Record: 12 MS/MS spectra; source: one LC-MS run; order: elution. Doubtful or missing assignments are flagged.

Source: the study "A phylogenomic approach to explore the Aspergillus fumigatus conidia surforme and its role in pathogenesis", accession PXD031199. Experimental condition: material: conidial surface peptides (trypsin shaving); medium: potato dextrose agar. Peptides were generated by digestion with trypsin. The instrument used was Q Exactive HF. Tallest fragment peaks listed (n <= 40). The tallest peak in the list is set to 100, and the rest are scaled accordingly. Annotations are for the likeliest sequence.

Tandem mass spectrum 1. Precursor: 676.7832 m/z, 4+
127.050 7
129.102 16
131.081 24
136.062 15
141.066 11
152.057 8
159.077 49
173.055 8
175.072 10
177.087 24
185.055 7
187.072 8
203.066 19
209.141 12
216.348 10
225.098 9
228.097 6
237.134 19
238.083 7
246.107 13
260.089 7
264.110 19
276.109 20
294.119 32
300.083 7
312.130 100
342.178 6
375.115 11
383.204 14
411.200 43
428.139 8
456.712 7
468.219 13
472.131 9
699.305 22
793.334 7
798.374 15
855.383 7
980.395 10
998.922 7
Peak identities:
177.087  y2+
175.072  b2+
312.130  b3+
411.200  b4+
468.219  b5+
699.305  b8+
798.374  b9+
456.712  b10++
159.077  y2-H2O+
246.107  y3-H2O+
294.119  b3-H2O+
383.204  a4+
173.055  int DG
185.055  int DS-H2O
187.072  int AD
203.066  int DS
209.141  int HV-CO
225.098  int SH
237.134  int HV
260.089  int SDG
342.178  int GVNA
375.115  int DSDG
Likeliest peptide: SSHVGSSGVNAGHRDEMTADSDGDASAS (90%)
Mods: none
Elemental formula: C103H162N36O48S
Calculated mass: 2703.1063 Da
Explained intensity: 70%
Order not fixed by the main ion series: S6-G8, A11-S26, A27-S28

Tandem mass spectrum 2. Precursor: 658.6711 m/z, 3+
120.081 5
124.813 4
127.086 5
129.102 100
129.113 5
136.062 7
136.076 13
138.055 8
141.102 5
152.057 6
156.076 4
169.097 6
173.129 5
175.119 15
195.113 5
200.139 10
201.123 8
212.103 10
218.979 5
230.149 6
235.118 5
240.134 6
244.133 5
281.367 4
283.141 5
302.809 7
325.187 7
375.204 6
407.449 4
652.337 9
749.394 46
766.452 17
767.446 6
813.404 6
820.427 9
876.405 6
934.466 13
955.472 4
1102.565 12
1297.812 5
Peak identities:
175.119  y1+
652.337  y5+
749.394  y6+
375.204  y6++
820.427  y7+
934.466  y8+
1102.565  y10+
200.139  b2+
283.141  int PAN
325.187  int PNI
129.113  immonium R
136.076  immonium Y
Likeliest peptide: AKEATKQDPANAPNIYSR (90%)
Mods: none
Elemental formula: C84H136N26O29
Calculated mass: 1972.9967 Da
Explained intensity: 36%
Order not fixed by the main ion series: A1-K2, E3-D8, P9-A10, N14-S17

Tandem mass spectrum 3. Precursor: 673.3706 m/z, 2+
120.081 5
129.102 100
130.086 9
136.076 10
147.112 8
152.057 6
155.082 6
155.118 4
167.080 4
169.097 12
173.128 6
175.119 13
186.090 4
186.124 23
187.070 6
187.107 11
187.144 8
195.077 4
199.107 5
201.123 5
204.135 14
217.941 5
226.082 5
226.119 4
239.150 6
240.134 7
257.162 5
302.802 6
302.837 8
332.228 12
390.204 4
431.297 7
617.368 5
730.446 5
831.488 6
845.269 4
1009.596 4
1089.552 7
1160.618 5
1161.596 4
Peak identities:
147.112  y1+
204.135  y2+
332.228  y3+
431.297  y4+
617.368  y6+
730.446  y7+
831.488  y8+
1160.618  y11+
186.124  b2+
257.162  b3+
129.102  y1-H2O+
130.086  y1-NH3+
187.107  y2-NH3+
169.097  b2-NH3+
239.150  b3-H2O+
240.134  b3-NH3+
Likeliest peptide: GKAEETLGEVKGK (99%)
Mods: none
Elemental formula: C57H100N16O21
Calculated mass: 1344.7249 Da
Explained intensity: 63%
Source protein: LEA domain protein (ALT_1639, A0AAN5YR63)
Order not fixed by the main ion series: G1-K2, G8-E9

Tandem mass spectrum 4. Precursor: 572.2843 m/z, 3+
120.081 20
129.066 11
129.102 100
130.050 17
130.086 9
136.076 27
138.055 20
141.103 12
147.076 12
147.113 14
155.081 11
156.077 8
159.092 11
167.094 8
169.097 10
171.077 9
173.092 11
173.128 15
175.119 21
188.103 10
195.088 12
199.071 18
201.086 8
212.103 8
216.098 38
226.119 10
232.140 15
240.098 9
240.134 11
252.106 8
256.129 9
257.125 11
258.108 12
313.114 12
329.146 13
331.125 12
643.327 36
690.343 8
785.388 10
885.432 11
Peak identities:
175.119  y1+
232.140  y2+
643.327  y12++
216.098  b2+
331.125  b3+
785.388  y7-NH3+
199.071  b2-NH3+
313.114  b3-H2O+
188.103  a2+
256.129  int PAS
Likeliest peptide: NTDVPASEVGVEREGR (90%)
Mods: none
Elemental formula: C69H115N23O28
Calculated mass: 1713.8282 Da
Explained intensity: 29%
Order not fixed by the main ion series: N1-T2, P5-E14

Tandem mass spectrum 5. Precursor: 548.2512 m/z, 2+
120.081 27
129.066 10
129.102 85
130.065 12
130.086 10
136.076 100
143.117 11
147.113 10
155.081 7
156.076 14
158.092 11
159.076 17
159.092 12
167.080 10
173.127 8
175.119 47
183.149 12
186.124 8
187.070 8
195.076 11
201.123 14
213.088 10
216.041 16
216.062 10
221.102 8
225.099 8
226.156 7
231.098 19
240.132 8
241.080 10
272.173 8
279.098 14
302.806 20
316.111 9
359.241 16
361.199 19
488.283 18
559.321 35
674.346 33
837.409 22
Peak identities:
175.119  y1+
359.241  y3+
488.283  y4+
559.321  y5+
674.346  y6+
837.409  y7+
158.092  y1-NH3+
241.080  b2-H2O+
231.098  a2+
159.076  int DA-CO
187.070  int DA
279.098  int YD
316.111  int DAE
136.076  immonium Y
Likeliest peptide: EEYDAELAR (99%)
Mods: none
Elemental formula: C46H70N12O19
Calculated mass: 1094.4880 Da
Explained intensity: 49%
Order not fixed by the main ion series: L7-A8

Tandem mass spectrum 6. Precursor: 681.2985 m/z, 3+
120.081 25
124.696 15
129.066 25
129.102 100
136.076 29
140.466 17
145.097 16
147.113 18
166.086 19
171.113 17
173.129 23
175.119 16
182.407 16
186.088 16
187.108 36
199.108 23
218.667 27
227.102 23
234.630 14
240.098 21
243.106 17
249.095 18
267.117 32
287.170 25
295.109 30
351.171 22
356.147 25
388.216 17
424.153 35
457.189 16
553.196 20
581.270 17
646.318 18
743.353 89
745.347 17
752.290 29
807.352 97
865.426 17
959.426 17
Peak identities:
147.113  y1+
351.171  y3+
581.270  y5+
807.352  y7+
745.347  y13++
295.109  b2+
424.153  b3+
553.196  b4+
752.290  b6+
129.102  y1-H2O+
187.108  y2-NH3+
287.170  y3-CH4SO+
388.216  y4-CH4SO+
743.353  y7-CH4SO+
267.117  a2+
356.147  int PEE
457.189  int PEET
120.081  immonium F
Likeliest peptide: M(ox)FEEQANQQIPEETM(ox)GK (99%)
Mods: oxidation on M1 and oxidation on M15
Elemental formula: C84H132N22O33S2
Calculated mass: 2040.8769 Da
Explained intensity: 62%
Source protein: Uncharacterized protein (ALT_2405, A0AAN4PE96)
Order not fixed by the main ion series: M1-F2, Q5-A6, N7-I10, P11-E12, E13-T14, M15-G16

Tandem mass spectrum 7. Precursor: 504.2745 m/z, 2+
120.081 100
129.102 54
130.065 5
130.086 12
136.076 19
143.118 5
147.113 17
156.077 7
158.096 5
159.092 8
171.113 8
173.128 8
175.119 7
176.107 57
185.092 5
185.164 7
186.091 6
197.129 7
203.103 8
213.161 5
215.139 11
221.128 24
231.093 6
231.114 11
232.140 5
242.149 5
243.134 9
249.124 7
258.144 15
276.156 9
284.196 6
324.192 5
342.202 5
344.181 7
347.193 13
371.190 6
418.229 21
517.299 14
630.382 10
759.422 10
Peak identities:
147.113  y1+
276.156  y2+
347.193  y3+
418.229  y4+
517.299  y5+
630.382  y6+
759.422  y7+
249.124  b2+
129.102  y1-H2O+
130.086  y1-NH3+
258.144  y2-H2O+
231.114  b2-H2O+
221.128  a2+
143.118  int VA-CO
171.113  int VA
185.164  int IV-CO
213.161  int IV
215.139  int EI-CO
242.149  int VAA
243.134  int EI
284.196  int IVA
324.192  int EIV-H2O
342.202  int EIV
344.181  int TEI
371.190  int VAAE
120.081  immonium F
Likeliest peptide: FTEIVAAEK (99%)
Mods: none
Elemental formula: C46H74N10O15
Calculated mass: 1006.5335 Da
Explained intensity: 72%
Order not fixed by the main ion series: F1-T2

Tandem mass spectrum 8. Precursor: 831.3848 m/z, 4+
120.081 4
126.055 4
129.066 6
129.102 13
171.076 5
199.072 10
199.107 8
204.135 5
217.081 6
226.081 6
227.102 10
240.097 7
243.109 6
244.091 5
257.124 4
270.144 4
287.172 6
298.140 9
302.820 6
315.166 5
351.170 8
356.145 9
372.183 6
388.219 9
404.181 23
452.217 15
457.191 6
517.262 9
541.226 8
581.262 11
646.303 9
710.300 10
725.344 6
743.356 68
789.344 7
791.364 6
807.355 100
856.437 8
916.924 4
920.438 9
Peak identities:
204.135  y2+
351.170  y3+
452.217  y4+
581.262  y5+
710.300  y6+
807.355  y7+
404.181  y7++
920.438  y8+
217.081  b2+
129.102  y1-H2O+
287.172  y3-CH4SO+
388.219  y4-CH4SO+
517.262  y5-CH4SO+
646.303  y6-CH4SO+
743.356  y7-CH4SO+
789.344  y7-H2O+
372.183  y7-CH4SO++
856.437  y8-CH4SO+
199.072  b2-H2O+
298.140  b3-H2O+
541.226  b5-H2O+
791.364  b7-H2O+
199.107  int PE-CO
227.102  int PE
243.109  int NQ
244.091  int QD
257.124  int QQ
315.166  int SVQ
356.145  int PEE
457.191  int PEET
120.081  immonium F
Likeliest peptide: ESVQDLHSEKKM(ox)FEEQANQQIPEETM(ox)GK (90%)
Mods: oxidation on M12 and oxidation on M26
Elemental formula: C138H220N38O53S2
Calculated mass: 3321.5129 Da
Explained intensity: 90%
Source protein: Uncharacterized protein (ALT_2405, A0AAN4PE96)
Order not fixed by the main ion series: E1-S2, V3-Q20, G27-K28

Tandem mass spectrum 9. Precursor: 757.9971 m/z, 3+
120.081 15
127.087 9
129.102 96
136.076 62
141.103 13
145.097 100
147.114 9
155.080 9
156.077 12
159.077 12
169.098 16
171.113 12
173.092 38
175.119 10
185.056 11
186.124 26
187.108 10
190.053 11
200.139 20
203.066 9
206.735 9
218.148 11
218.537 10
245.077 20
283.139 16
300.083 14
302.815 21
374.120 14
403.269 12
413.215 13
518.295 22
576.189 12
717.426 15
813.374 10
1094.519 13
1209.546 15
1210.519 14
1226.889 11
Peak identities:
147.114  y1+
218.148  y2+
403.269  y4+
518.295  y5+
717.426  y7+
1094.519  y10+
1209.546  y11+
173.092  b2+
129.102  y1-H2O+
200.139  y2-H2O+
155.080  b2-H2O+
145.097  a2+
374.120  int DEE
Likeliest peptide: TADSDEEMALDDMMAKDGKAK (90%)
Mods: none
Elemental formula: C90H150N24O38S3
Calculated mass: 2270.9705 Da
Explained intensity: 50%
Order not fixed by the main ion series: T1-A2, D3-L10, D12-M14, A15-K16, G18-K19

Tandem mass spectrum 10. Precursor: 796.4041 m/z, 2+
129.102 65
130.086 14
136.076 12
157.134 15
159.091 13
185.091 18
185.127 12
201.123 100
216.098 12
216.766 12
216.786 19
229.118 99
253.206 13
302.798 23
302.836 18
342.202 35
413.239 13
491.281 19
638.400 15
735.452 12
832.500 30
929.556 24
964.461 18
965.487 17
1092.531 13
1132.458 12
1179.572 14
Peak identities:
491.281  y4+
1092.531  y9+
1179.572  y10+
229.118  b2+
342.202  b3+
413.239  b4+
129.102  y1-H2O+
130.086  y1-NH3+
201.123  a2+
157.134  int LA-CO
185.127  int LA
216.098  int SQ
Likeliest peptide: DILASQVQDMSKEK (45%); else DLLASQVQDMSKEK (45%)
The I/L forms fit the peaks equally well.

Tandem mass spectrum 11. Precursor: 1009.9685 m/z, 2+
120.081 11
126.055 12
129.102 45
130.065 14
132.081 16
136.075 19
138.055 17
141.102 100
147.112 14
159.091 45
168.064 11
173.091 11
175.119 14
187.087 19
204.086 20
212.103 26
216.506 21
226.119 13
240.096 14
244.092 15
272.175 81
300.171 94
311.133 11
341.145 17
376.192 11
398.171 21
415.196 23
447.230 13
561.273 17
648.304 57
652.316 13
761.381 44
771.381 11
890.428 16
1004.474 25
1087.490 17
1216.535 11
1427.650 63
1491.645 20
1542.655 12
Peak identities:
175.119  y1+
376.192  y3+
447.230  y4+
561.273  y5+
648.304  y6+
761.381  y7+
890.428  y8+
1004.474  y9+
1491.645  y13+
300.171  b2+
1427.650  y13-CH4SO+
272.175  a2+
212.103  int PN
244.092  int NE
341.145  int PNE
415.196  int WLD
159.091  immonium W
Likeliest peptide: IWLDPNEM(ox)NEISNANSR (98%)
Mods: oxidation on M8
Elemental formula: C84H131N25O31S
Calculated mass: 2017.9164 Da
Explained intensity: 56%
Order not fixed by the main ion series: I1-W2, L3-D4, P5-M8, N15-S16

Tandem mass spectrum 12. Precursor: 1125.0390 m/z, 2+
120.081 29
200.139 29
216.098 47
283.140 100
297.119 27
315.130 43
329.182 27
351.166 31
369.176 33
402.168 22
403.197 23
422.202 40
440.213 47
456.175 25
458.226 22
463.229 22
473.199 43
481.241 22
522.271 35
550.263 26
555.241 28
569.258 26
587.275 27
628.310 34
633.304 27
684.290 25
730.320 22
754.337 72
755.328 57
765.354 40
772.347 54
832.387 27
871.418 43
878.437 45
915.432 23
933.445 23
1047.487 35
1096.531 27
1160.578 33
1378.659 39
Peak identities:
1096.531  y10+
1378.659  y13+
458.226  b5+
587.275  b6+
772.347  b8+
871.418  b9+
369.176  b4-H2O+
440.213  b5-H2O+
569.258  b6-H2O+
684.290  b7-NH3+
754.337  b8-H2O+
755.328  b8-NH3+
283.140  int PGQ
297.119  int AEN-H2O
315.130  int AEN
329.182  int TNI
403.197  int PTFG
481.241  int PGQPT
550.263  int PTFGF
628.310  int PGQPTF
120.081  immonium F
Likeliest peptide: EGLSAENAVPGQPTFGFTNIAE (60%)